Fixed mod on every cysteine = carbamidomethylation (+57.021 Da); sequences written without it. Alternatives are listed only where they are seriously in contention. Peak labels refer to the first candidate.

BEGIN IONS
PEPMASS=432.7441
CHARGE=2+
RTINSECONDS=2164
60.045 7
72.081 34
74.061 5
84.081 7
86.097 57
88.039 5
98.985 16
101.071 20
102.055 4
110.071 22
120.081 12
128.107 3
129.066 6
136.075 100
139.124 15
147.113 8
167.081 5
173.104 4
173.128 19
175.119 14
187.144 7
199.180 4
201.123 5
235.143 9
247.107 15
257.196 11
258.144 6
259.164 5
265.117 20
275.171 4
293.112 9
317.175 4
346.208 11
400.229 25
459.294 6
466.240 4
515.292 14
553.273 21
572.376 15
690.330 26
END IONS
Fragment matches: 147.113 y1; 275.171 y2; 346.208 y3; 459.294 y4; 572.376 y5; 293.112 b2; 258.144 y2-NH3; 265.117 a2; 84.081 immonium K-NH3; 86.097 immonium L/I; 101.071 immonium Q; 102.055 immonium E; 136.075 immonium Y
Best candidate: YELLAQK
Confidence in the match: 99%
Modifications: none
Monoisotopic mass: 863.4753 Da
Precursor mass error: -1.9 ppm
Share of listed intensity explained: 46%
Cleavages seen: 5 of 6
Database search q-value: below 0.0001
Protein match: Putative high mobility group B2 protein (hmgb2, Q1JPR1)
Species: Schistosoma mansoni
Measured neutral mass: 863.474 Da
Order not shown by the fragments: Y1-E2

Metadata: Source species: Schistosoma mansoni. Conditions of this sample: material: esophageal fragment of adult worm; time: adult, 45 days after mouse infection. The digesting enzyme was trypsin. Acquired on Q Exactive HF.